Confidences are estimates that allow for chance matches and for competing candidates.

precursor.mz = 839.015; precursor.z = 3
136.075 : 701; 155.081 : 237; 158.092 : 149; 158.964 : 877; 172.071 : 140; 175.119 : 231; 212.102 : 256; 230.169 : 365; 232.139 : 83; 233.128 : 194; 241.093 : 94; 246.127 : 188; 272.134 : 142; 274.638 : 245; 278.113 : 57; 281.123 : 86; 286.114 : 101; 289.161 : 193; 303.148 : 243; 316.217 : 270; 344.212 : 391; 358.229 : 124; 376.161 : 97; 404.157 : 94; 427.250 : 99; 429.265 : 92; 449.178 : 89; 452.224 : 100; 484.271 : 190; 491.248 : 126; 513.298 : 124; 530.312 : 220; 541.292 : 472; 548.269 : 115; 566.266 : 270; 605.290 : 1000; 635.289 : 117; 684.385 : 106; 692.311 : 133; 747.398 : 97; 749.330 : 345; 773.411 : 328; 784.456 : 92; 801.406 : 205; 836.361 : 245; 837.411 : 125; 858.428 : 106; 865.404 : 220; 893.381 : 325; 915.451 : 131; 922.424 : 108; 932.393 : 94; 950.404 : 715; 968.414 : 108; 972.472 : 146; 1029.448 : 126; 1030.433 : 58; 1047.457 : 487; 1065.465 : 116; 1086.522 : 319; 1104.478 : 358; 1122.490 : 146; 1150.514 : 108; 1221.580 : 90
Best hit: (+229.16)-NM(+15.99)GGPYGGGNYGPGGSGGS(+79.97)GGYGGR
Assignment confidence: 99%
PTMs: a TMT 6/10/11-plex tag on the N-terminus, oxidation on M2 and phosphorylation on S19; Elemental formula: C98[13C]4H149N31[15N]O39PS; Calculated mass: 2514.0223 Da; Explained intensity: 68%; Bonds covered: 12 of 24; Protein: Heterogeneous nuclear ribonucleoproteins A2/B1 (HNRNPA2B1, P22626); Location: 326-350; Precursor neutral mass: 2514.023 Da; Order taken from the database: P5-Y6, G8-N10, Y11-S19
Peak assignments:
| m/z | ion |
|---|---|
| 605.290 | b4 |
| 950.404 | y12-H3PO4 |
| 136.075 | imm Y |
| 1047.457 | y13-H3PO4 |
| 541.292 | b4-CH4SO |
| 344.212 | b1 |
| 230.169 | tag ion |
| 1104.478 | y14-H3PO4 |
| 749.330 | y9-H3PO4 |
| 893.381 | y11-H3PO4 |
| 316.217 | a1 |
| 566.266 | y6 |
| 212.102 | int GGP |
| 836.361 | y10-H3PO4 |
| 155.081 | int GP |
| 175.119 | y1 |
| 865.404 | b6 |
| 801.406 | b6-CH4SO |
| 289.161 | y3 |
| 484.271 | b3-CH4SO |
| 158.092 | y1-NH3 |
| 972.472 | b9-CH4SO |
| 272.134 | y3-NH3 |
| 172.071 | int GN |
| 692.311 | y8-H3PO4 |
| 915.451 | b8-CH4SO |
| 491.248 | b2 |
| 837.411 | a6 |
| 635.289 | y7-H3PO4 |
| 548.269 | b3 |
| 1150.514 | b10 |
| 922.424 | b7 |
| 858.428 | b7-CH4SO |
| 286.114 | int GGGN |
| 452.224 | y4 |
| 427.250 | b2-CH4SO |
| 232.139 | y2 |
| 278.113 | int NY |

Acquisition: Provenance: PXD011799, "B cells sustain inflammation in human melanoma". Derived from Homo sapiens. The study asks how melanoma-secreted factors change tumor-associated and peripheral blood B cells. EBV-immortalized B cells from melanoma patients were cultured in autologous melanoma-conditioned medium or control (mock) medium and profiled by TMT-labelled proteomics and phosphoproteomics alongside RNA-seq. Sample details: material: EBV-immortalized B cells (peripheral blood and tumor-associated); extract: TiO2 phosphopeptide enrichment; fraction: 9. Protease: trypsin. Recorded with HCD fragmentation (instrument: Orbitrap Fusion Lumos).